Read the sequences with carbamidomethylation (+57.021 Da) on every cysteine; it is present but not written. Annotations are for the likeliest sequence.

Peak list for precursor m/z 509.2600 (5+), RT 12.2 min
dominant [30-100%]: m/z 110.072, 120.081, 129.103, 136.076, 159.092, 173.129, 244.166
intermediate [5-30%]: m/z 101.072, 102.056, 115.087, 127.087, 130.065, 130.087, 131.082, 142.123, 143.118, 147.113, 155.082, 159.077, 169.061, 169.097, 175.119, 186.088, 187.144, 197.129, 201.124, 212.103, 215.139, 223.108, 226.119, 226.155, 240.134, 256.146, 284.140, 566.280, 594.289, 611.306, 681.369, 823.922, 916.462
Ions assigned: 101.072: imm. Q | 102.056: imm. E | 129.103: y1-H2O | 130.087: y1-NH3 | 147.113: y1 | 159.092: imm. W | 187.144: a2 | 197.129: b2-H2O | 212.103: internal GGP | 215.139: b2 | 226.155: y2-H2O | 244.166: y2 | 611.306: y17+++ | 823.922: y15++ | 916.462: y17++
Candidate: LTVGGPWGQSQEKEKGDKNSATPK
Certainty: tentative

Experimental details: This sample is of Homo sapiens origin. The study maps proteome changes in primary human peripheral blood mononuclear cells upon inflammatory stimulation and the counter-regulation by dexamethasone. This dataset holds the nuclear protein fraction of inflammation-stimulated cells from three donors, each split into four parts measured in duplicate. Recorded for this sample: material: peripheral blood mononuclear cells; treatment: inflammatory stimulation; extract: nuclear proteins; method: Q Exactive LC-MS/MS. The digestion used trypsin. Fragmentation technique: HCD.